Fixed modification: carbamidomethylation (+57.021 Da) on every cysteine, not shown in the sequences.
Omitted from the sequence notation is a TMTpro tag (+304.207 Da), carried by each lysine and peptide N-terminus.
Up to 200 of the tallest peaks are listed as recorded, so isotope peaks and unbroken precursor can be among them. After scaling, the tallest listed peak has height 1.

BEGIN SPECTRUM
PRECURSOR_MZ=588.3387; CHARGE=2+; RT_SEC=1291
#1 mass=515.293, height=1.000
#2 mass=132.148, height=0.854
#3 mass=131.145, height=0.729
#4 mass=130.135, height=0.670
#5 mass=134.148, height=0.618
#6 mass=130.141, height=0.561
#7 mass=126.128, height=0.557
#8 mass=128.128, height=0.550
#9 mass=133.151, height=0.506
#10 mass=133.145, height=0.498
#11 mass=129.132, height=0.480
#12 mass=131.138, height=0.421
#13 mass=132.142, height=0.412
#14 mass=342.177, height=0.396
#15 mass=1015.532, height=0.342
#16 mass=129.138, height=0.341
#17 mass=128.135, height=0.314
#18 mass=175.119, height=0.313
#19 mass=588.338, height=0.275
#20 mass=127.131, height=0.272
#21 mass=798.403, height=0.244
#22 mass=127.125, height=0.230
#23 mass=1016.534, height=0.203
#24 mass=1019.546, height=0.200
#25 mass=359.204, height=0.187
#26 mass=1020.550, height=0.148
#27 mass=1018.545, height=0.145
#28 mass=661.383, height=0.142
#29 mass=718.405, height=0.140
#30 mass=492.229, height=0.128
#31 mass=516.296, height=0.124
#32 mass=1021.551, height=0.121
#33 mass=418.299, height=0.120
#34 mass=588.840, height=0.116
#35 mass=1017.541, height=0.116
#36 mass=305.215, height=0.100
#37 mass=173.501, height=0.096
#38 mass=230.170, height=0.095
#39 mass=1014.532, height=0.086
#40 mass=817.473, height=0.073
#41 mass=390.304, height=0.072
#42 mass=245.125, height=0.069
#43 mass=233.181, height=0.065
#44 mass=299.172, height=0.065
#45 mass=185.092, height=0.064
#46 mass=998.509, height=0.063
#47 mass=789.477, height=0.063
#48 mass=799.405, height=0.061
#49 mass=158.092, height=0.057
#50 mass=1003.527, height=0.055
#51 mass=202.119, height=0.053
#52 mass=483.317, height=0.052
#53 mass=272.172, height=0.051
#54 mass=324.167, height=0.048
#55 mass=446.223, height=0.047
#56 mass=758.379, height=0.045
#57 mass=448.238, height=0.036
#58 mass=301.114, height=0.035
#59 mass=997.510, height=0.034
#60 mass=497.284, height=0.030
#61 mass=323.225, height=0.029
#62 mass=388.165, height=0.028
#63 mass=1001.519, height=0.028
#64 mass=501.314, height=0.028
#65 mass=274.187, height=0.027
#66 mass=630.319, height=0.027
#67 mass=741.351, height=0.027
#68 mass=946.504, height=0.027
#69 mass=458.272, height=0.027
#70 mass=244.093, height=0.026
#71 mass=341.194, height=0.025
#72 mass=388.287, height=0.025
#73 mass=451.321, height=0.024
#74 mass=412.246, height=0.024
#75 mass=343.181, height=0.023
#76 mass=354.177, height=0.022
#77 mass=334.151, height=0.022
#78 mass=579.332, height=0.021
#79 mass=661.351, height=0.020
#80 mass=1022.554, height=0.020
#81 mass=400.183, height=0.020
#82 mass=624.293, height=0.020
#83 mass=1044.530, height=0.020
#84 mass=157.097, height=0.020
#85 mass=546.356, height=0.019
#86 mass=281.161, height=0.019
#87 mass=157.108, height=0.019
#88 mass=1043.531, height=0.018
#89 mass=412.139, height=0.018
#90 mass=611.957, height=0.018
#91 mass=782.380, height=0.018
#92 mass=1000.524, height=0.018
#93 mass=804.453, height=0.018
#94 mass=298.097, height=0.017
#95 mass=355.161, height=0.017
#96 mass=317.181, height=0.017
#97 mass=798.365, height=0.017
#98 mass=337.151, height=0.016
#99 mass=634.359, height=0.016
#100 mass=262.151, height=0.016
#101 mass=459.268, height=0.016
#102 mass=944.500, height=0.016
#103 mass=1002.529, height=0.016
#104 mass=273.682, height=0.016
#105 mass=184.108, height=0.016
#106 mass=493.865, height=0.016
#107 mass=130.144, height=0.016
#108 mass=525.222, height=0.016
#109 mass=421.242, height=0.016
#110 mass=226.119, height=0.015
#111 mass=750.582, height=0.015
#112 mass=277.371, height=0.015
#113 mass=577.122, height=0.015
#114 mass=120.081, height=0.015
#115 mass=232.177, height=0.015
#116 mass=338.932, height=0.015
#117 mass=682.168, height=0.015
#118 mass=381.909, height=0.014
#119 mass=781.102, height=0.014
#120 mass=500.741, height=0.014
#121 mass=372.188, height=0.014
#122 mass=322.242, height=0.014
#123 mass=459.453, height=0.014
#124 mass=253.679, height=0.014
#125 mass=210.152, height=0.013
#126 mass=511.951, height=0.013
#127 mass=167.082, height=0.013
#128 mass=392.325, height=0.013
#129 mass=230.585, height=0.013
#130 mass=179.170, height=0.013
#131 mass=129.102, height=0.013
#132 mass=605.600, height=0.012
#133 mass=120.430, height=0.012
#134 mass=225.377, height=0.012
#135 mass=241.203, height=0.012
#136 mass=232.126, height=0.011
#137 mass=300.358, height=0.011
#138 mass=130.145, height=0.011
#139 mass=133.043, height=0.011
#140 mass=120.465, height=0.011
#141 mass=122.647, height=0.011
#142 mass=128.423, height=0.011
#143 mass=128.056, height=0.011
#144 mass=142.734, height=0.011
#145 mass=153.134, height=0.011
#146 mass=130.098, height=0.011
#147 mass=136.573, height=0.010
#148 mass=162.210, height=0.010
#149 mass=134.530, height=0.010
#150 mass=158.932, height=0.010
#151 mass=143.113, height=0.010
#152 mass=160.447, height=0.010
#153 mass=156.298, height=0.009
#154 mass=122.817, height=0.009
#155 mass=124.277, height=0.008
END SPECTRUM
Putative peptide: LQDGVPSR, probability 0.99
Modifications: only the fixed ones
Monoisotopic mass: 1174.6631 Da
Precursor error: -0.2 ppm
Intensity explained: 76%
Bonds covered: 7 of 7
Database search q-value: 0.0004
Assigned peaks: 175.12 y1, 262.15 y2, 359.20 y3, 458.27 y4, 515.29 y5, 630.32 y6, 758.38 y7, 418.30 b1, 546.36 b2, 661.38 b3, 718.41 b4, 817.47 b5, 157.11 y1-18, 158.09 y1-17, 245.13 y2-17, 341.19 y3-18, 342.18 y3-17, 497.28 y5-18, 741.35 y7-17, 390.30 a1, 789.48 a5, 579.33 p-18^2, 588.34 p^2, 129.10 int. GV-28, 157.10 int. GV, 167.08 int. PS-18, 185.09 int. PS, 244.09 int. QD, 301.11 int. QDG, 400.18 int. QDGV, 305.22 whole tag, 126.13 reporter ion, 127.13 reporter ion, 127.13 reporter ion, 128.13 reporter ion, 128.14 reporter ion, 129.13 reporter ion, 129.14 reporter ion, 130.14 reporter ion, 130.14 reporter ion, 130.14 reporter ion, 130.15 reporter ion, 131.14 reporter ion, 131.15 reporter ion, 132.14 reporter ion, 132.15 reporter ion, 133.15 reporter ion, 133.15 reporter ion, 134.15 reporter ion, 343.18 y3-17 13C, 516.30 y5 13C, 588.84 p^2 13C

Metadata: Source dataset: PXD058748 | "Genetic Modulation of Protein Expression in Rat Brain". Organism: Rattus norvegicus. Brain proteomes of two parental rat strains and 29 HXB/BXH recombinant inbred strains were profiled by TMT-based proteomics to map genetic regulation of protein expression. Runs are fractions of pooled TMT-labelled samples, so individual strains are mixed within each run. Sample details: material: whole brain. Proteins were proteolysed with trypsin. The instrument in this experiment was Orbitrap Fusion; ions were fragmented by HCD.